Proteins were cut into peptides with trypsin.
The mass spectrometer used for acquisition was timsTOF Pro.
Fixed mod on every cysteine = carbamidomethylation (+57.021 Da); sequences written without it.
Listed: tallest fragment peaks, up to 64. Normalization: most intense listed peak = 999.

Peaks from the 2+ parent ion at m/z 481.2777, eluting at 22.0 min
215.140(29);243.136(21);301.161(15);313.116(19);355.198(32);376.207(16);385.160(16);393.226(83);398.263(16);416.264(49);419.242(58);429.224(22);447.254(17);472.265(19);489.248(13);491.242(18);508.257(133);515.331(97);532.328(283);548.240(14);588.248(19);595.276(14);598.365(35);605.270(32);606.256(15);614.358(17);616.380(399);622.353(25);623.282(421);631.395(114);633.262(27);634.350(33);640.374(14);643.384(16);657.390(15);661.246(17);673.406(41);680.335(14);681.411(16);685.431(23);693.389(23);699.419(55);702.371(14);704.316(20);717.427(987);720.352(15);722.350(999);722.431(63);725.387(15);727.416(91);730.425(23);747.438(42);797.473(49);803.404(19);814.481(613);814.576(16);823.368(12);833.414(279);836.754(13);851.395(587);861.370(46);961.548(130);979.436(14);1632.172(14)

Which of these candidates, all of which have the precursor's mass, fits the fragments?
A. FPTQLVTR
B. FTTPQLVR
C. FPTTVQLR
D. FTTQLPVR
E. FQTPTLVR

Answer: C

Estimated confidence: confident, 99%
Ion assignments: 717.427 [y(6)]; 814.481 [y(7)]; 616.380 [y(5)]; 961.548 [prec]; 515.331 [y(4)]; 699.419 [y(6)-H2O]; 416.264 [y(3)]; 598.365 [y(5)-H2O]